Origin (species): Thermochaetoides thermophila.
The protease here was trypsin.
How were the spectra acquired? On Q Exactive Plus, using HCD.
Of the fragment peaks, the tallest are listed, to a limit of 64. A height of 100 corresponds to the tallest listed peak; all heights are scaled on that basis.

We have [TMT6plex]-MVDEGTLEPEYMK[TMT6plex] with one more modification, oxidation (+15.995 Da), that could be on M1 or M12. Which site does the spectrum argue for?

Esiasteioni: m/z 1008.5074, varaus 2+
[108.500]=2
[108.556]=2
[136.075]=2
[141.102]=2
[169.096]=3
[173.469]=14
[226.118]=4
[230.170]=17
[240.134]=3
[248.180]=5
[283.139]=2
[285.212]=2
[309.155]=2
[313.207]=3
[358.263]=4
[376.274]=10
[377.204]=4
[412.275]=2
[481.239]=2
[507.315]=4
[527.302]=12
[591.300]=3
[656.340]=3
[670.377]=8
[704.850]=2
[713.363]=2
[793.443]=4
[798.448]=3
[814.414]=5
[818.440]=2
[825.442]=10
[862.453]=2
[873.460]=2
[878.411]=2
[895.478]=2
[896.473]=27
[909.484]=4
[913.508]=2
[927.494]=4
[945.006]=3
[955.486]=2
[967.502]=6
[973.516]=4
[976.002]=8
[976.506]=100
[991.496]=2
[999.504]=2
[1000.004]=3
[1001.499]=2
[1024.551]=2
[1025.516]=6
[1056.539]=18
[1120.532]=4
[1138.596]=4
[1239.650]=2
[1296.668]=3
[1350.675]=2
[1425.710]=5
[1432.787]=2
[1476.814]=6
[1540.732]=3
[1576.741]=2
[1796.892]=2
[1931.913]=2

Supporting ion data: y3 at 670.377, y5 at 896.473 and y6 at 1025.516. Fit: M1, not M12. With the modification at M1, the peptide reads [TMT6plex]-M[Oxidation]VDEGTLEPEYMK[TMT6plex].

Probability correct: 99%
Annotation:
* 136.075 = Imm-Y
* 230.170 = cleaved tag
* 358.263 = y1-18
* 376.274 = y1
* 377.204 = b1
* 412.275 = b2-64
* 507.315 = y2
* 527.302 = b3-64
* 591.300 = b3
* 656.340 = b4-64
* 670.377 = y3
* 704.850 = y10-17^2+
* 713.363 = y10^2+
* 814.414 = b6-64
* 878.411 = b6
* 896.473 = y5
* 927.494 = b7-64
* 976.506 = precursor-64^2+
* 991.496 = b7
* 999.504 = precursor-18^2+
* 1000.004 = precursor-18^2+ isotope
* 1025.516 = y6
* 1056.539 = b8-64
* 1120.532 = b8
* 1138.596 = y7
* 1239.650 = y8
* 1296.668 = y9
* 1425.710 = y10
* 1540.732 = y11
* 1576.741 = b12-64